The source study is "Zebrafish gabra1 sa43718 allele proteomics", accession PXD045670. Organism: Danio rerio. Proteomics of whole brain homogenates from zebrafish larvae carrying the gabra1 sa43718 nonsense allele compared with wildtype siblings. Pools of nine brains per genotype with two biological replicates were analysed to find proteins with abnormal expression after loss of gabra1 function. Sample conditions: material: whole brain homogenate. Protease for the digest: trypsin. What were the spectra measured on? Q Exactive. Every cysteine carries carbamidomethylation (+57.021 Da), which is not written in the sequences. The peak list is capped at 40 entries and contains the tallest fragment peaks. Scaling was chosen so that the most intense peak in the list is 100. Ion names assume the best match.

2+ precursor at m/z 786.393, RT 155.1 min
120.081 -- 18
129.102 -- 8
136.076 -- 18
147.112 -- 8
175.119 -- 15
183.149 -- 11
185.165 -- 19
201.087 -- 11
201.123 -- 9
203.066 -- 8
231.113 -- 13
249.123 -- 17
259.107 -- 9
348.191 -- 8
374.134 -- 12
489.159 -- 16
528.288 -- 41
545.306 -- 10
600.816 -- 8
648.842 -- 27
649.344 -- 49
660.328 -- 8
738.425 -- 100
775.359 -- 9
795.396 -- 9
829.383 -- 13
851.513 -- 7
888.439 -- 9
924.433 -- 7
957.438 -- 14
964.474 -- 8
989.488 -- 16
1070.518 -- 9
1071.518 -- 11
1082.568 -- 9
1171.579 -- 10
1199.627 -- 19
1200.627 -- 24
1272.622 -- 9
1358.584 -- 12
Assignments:
136.076 immonium Y
120.081 immonium F
175.119 y(1)
957.438 y(8)
829.383 y(7)
1071.518 y(9)+i
201.087 b(2)
1171.579 y(10)
1272.622 y(11)
1070.518 y(9)
Candidates:
- EAVTTLQFAESYGR (90%)
Theoretical neutral mass: 1570.7627 Da | Matched intensity: 20% | Protein: Syntaxin-binding protein 5-like (stxbp5l, Q5SQE2) | Organism: Danio rerio